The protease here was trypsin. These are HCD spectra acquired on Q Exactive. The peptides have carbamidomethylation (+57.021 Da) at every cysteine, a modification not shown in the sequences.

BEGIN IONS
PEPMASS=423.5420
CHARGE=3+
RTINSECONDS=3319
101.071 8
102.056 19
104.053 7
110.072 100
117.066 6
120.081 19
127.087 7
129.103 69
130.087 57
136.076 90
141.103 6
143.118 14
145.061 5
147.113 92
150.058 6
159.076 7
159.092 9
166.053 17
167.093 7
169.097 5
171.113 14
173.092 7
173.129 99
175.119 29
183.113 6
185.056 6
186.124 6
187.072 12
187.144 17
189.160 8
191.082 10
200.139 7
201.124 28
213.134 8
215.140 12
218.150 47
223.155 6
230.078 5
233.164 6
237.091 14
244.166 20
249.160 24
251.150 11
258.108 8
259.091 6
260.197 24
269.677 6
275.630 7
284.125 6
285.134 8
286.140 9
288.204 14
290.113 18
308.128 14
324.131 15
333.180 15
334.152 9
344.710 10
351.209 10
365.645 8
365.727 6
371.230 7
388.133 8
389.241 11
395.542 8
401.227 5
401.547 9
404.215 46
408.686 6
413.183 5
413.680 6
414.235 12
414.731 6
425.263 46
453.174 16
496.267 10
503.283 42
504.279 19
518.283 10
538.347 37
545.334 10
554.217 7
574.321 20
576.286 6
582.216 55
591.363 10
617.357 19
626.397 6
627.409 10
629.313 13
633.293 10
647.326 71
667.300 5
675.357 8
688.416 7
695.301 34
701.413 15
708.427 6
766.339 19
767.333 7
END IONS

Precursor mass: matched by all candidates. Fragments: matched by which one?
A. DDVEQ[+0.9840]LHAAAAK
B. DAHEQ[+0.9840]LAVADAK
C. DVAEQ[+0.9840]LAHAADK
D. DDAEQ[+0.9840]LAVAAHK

B; DAHEQ[+0.9840]LAVADAK. Number of matched b and y ions: 2 for A, 13 for B, 5 for C and 1 for D.

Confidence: very strong
Ion assignments: {"102.056": "E immonium", "110.072": "H immonium", "129.103": "y1-H2O", "130.087": "y1-NH3", "147.113": "y1", "159.076": "a2", "167.093": "y3^2+", "187.072": "b2", "200.139": "y2-H2O", "201.124": "y2-NH3", "218.150": "y2", "258.108": "internal ADA", "286.140": "internal VAD", "324.131": "b3", "333.180": "y3", "404.215": "y4", "453.174": "b4", "503.283": "y5", "554.217": "a5", "574.321": "y6", "582.216": "b5", "695.301": "b6", "766.339": "b7"}